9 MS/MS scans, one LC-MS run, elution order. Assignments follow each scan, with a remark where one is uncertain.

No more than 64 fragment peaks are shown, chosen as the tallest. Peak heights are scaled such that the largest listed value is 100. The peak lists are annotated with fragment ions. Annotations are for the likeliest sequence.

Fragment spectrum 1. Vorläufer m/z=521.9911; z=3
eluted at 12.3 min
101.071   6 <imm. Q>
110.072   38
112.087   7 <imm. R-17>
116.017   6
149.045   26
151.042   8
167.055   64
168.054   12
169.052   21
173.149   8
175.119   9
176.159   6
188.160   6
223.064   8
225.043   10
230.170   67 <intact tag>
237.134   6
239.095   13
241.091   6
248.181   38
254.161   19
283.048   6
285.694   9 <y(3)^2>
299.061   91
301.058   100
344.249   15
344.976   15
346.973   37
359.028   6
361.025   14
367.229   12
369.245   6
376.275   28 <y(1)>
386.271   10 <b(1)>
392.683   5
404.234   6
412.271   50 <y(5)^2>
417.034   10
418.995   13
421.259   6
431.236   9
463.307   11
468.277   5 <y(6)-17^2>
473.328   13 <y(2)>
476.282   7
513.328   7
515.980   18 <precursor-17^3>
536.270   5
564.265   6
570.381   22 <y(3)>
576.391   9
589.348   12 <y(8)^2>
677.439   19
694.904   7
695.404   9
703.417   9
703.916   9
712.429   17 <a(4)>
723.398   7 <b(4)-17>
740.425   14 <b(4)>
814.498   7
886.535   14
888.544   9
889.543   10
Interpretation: (tmt)-RPQEPRPPK(tmt) isolated at M+1
Est. probability: 98%
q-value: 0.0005
Order not shown by the fragments: P2-E4, P5-R6

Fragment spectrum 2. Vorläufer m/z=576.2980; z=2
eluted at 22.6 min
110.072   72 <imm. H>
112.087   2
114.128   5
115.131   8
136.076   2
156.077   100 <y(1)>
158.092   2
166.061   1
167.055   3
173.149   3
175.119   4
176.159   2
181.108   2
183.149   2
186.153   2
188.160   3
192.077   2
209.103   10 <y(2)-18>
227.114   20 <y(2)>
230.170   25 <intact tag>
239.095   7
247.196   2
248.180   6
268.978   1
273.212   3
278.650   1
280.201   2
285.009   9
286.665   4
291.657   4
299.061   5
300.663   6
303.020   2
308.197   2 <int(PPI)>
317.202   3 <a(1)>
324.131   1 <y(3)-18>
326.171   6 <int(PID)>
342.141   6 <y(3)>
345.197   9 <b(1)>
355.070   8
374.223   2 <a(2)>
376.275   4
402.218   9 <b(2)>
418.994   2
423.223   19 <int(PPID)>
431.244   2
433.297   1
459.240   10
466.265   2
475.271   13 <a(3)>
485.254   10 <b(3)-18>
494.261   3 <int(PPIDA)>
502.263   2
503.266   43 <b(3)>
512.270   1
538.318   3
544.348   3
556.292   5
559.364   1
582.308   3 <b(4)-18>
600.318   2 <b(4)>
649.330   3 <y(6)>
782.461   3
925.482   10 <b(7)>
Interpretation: (tmt)-DGTPPIDAH
Est. probability: 99%
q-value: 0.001
Cleavage: one end was not made by the enzyme
Order not shown by the fragments: P5-I6

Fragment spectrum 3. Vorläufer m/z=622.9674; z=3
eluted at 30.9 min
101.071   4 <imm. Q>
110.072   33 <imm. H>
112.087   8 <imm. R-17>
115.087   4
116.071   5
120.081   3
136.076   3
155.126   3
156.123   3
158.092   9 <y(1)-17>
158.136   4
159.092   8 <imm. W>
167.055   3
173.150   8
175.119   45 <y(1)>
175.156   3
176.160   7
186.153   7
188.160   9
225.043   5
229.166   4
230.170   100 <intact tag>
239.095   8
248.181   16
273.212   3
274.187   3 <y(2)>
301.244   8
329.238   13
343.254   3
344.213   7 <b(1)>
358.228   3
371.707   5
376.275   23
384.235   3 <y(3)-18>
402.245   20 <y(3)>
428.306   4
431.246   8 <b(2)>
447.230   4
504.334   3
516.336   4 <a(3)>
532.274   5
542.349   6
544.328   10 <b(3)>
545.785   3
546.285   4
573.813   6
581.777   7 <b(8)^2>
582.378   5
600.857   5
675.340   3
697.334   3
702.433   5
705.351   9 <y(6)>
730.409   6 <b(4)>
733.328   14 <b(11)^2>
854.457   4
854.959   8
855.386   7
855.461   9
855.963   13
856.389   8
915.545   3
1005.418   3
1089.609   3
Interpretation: (tmt)-NSLWHTGDTSDQVR with a sodium ion in place of a proton (+21.982 Da); the site is not settled
Est. probability: 90%

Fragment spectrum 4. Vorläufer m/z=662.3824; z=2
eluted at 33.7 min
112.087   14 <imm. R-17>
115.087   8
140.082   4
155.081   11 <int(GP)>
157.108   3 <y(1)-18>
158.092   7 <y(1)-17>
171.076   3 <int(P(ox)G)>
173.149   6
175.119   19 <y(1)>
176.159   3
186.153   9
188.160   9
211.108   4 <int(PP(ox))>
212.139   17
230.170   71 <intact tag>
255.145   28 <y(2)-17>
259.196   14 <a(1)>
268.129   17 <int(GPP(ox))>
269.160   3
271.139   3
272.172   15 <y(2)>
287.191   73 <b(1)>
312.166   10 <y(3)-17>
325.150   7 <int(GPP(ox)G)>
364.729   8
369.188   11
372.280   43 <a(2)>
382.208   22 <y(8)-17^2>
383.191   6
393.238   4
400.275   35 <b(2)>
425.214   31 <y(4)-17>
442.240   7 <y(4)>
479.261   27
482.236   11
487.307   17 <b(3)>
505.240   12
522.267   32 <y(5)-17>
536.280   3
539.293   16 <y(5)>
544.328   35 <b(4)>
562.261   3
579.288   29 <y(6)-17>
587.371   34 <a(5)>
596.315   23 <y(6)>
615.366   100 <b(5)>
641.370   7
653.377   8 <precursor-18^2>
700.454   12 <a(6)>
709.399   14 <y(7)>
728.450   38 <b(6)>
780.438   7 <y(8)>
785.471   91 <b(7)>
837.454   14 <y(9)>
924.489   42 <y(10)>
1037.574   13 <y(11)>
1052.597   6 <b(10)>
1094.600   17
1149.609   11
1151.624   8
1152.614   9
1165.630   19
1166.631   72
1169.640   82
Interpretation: (tmt)-GISGAIGPP(ox)GPR
Est. probability: 75%

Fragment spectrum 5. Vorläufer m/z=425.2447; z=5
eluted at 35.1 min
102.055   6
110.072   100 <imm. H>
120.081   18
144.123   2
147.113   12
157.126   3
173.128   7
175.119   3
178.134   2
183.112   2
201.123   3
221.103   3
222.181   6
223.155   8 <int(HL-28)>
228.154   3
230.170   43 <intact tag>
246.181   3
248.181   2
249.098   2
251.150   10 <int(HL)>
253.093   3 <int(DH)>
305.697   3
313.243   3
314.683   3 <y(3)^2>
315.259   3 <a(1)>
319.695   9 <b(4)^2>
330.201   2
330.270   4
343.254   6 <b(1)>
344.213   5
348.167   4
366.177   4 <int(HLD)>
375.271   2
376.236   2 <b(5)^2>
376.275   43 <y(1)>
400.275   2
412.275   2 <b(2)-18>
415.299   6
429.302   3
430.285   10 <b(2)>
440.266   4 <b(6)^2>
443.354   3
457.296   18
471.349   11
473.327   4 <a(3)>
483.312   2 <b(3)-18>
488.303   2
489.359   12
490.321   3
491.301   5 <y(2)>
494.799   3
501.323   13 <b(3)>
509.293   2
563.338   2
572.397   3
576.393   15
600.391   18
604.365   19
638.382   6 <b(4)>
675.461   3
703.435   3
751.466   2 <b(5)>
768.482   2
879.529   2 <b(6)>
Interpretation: (tmt)-ISAHLQHLHLDHN(deam)K(tmt)
Est. probability: 98%
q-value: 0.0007
Order not shown by the fragments: H7-D11

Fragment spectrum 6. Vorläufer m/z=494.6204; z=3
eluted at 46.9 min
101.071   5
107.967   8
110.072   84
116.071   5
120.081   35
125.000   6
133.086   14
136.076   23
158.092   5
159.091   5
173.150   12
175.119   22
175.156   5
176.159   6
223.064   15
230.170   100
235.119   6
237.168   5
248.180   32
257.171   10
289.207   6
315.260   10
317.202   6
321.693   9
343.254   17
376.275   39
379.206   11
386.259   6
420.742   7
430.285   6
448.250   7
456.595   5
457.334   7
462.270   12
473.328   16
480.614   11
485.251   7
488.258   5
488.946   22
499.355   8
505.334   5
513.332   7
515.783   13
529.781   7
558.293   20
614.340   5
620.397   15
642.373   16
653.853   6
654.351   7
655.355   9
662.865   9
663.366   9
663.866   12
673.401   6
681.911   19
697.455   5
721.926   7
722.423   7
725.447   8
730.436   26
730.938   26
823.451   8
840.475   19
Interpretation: no peptide assigned

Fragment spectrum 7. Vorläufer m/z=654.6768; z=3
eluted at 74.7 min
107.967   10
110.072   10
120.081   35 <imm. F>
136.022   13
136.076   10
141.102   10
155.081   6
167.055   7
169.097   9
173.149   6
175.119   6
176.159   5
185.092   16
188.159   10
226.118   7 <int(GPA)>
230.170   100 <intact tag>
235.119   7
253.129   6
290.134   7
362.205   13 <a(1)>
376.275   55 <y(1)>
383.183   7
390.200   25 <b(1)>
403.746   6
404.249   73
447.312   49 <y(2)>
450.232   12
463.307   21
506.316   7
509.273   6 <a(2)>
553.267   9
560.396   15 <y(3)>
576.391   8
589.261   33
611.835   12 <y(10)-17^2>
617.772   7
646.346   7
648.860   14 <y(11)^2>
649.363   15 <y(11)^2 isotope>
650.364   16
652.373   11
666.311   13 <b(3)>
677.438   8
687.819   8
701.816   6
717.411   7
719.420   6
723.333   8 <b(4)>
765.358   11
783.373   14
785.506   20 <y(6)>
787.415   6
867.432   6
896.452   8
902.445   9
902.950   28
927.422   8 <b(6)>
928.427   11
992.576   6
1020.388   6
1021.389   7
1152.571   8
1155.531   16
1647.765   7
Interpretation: (tmt)-C(cam)FEGFGIDGPAIAK(tmt), carrying a sodium ion in place of a proton (+21.982 Da) at an undetermined site
Est. probability: 90%

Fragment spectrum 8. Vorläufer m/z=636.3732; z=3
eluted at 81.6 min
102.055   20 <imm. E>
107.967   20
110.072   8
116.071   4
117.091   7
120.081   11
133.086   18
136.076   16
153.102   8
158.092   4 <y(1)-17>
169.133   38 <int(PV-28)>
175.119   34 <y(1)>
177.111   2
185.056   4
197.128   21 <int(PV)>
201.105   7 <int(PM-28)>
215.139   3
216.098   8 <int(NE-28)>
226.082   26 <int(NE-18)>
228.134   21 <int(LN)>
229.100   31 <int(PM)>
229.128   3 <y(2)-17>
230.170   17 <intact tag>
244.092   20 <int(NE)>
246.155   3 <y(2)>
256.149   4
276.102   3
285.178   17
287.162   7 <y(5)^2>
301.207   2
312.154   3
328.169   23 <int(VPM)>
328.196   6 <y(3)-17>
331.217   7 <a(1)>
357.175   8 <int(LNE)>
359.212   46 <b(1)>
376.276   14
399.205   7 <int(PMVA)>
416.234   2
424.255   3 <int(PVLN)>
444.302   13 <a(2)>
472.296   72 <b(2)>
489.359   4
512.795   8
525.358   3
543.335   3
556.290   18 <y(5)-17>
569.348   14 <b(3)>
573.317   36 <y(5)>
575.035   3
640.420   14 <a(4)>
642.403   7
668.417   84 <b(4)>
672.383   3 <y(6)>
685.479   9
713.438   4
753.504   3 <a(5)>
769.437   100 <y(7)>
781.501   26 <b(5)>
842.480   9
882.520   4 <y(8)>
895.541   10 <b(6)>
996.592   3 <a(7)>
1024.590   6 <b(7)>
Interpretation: (tmt)-EIPVLNELPVPMVAR isolated at M+1
Est. probability: 99%
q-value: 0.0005
Order not shown by the fragments: P11-V13

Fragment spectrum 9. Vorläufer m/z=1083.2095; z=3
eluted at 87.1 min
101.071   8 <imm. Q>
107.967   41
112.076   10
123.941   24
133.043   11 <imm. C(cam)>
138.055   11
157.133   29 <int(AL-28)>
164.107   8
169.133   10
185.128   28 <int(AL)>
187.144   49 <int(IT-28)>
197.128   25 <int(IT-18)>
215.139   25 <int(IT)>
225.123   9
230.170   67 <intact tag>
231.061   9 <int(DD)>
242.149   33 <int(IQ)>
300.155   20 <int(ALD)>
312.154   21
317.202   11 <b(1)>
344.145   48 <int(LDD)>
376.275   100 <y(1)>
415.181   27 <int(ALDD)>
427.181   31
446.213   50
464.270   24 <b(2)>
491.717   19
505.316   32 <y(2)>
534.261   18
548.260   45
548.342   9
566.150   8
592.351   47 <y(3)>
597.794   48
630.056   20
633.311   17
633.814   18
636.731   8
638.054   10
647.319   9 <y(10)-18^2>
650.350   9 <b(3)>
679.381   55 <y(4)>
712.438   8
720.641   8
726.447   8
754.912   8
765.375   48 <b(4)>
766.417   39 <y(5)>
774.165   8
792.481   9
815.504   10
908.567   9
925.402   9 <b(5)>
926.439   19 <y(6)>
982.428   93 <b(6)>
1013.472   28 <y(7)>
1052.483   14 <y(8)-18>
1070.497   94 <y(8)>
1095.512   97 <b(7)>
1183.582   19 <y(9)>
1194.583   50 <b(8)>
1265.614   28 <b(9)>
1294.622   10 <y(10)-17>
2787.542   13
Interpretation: (tmt)-SFWDC(cam)GLVALDDITIQLGSC(cam)SSSEK(tmt) isolated at M+1
Est. probability: 99%
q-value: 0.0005
Order not shown by the fragments: L10-Q16

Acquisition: Organism: Homo sapiens. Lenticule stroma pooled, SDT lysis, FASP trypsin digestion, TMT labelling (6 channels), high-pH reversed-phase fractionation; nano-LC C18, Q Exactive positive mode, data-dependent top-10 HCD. Sample conditions: run type: fraction series; material: corneal stroma tissue (surgical lenticule); clinical group: myopia; tmt channels: low myopia (3 pools) and high myopia (3 pools); fraction: fraction 11. The proteins had been digested by trypsin. For these measurements the instrument was Q Exactive and fragmentation was done by HCD.